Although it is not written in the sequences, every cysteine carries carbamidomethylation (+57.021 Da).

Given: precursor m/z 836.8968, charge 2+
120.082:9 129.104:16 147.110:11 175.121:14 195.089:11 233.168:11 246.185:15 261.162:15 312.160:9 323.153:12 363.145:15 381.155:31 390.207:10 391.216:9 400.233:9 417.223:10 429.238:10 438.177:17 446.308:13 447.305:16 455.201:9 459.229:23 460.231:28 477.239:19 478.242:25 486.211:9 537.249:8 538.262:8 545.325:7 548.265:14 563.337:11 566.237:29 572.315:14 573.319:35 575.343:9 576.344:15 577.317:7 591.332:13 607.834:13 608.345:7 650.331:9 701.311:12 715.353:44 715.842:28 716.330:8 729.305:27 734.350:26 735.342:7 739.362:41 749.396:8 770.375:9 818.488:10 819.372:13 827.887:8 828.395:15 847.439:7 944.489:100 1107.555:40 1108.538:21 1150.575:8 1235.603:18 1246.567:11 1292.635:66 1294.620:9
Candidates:
- DQHGQYPIWMNQR [99%]
Mods: none
Formula: C73H105N23O21S
Calculated mass: 1671.7576 Da
Explained intensity: 46%
Cleavages seen: 10 of 12
Protein match: Protein LLP homolog (LLPH, Q9BRT6)
Species: Homo sapiens
Specificity: one end was not made by the enzyme
Assignments: 175.121 [y1+], 195.089 [internal-HG], 363.145 [b3-H2O+], 381.155 [b3+], 417.223 [y3+], 438.177 [b4+], 548.265 [y4+], 566.237 [b5+], 701.311 [a6+], 715.353 [y11++], 729.305 [b6+], 734.350 [y5+], 770.375 [internal-PIWMNQ], 827.887 [parent-H2O++], 828.395 [parent-NH3++], 847.439 [y6+], 944.489 [y7+], 1107.555 [y8+], 1235.603 [y9+], 1292.635 [y10+]

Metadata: organism=Homo sapiens. Sample conditions: strain: HK-2; material: cells. Proteolytic enzyme: trypsin. Fragment spectra were generated by HCD and measured on Q Exactive.